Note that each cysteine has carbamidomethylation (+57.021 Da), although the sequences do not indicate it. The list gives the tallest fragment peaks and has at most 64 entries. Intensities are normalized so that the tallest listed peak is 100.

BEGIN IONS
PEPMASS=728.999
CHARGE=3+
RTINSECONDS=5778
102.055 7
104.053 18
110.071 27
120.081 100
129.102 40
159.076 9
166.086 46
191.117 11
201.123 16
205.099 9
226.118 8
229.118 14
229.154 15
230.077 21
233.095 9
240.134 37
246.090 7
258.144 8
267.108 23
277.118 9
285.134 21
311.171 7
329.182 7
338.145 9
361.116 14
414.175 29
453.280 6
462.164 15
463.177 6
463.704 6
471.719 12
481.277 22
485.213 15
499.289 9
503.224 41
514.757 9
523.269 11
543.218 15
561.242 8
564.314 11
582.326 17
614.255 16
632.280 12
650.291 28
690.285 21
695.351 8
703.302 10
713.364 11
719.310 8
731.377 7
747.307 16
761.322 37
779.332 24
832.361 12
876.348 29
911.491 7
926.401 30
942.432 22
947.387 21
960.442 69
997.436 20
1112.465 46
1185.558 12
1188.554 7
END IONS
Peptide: EKAGLTMNDIDAFEFHEAF
Match confidence: confident
Modified residues: none | Elemental formula: C98H141N23O32S | Calculated monoisotopic mass: 2183.9834 Da | Backbone bonds with an ion: 12 of 18 | Protein match: Trifunctional enzyme subunit beta, mitochondrial (HADHB, P55084) | Protein positions: 364-382 | Neutral mass: 2183.975 Da
Fragment annotation:
mz,ion
102.055,a1
104.053,immonium M
110.071,immonium H
120.081,immonium F
166.086,y1
201.123,DI-CO internal
205.099,TM-CO internal
229.118,DI internal
230.077,ND internal
233.095,TM internal
240.134,b2-H2O
246.090,MN internal
258.144,b2
267.108,HE internal
277.118,FE internal
285.134,FH internal
311.171,b3-H2O
329.182,b3
338.145,HEA internal
361.116,MND internal
414.175,EFH internal
462.164,TMND internal
463.704,y7++
471.719,b9-H2O++
481.277,b5-H2O
485.213,y4-H2O
499.289,b5
503.224,y4
543.218,EFHE internal
561.242,FEFH internal
582.326,b6-H2O
632.280,y5-H2O
650.291,y5
713.364,b7-H2O
731.377,b7
761.322,y6-H2O
779.332,y6
926.401,y7
942.432,b9-H2O
960.442,b9
997.436,y8
1112.465,y9
1188.554,b11

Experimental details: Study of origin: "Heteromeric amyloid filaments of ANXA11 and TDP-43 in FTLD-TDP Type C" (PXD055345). In terms of species, the sample is from Homo sapiens. Sample details: material: prefrontal cortex, sarkosyl-insoluble filament extract; clinical group: FTLD-TDP type C; extract: sarkosyl-insoluble, chymotrypsin digest; fraction: 4. Digestion of the proteins employed chymotrypsin. The measurements used Q Exactive Plus as the mass spectrometer and HCD for fragmentation.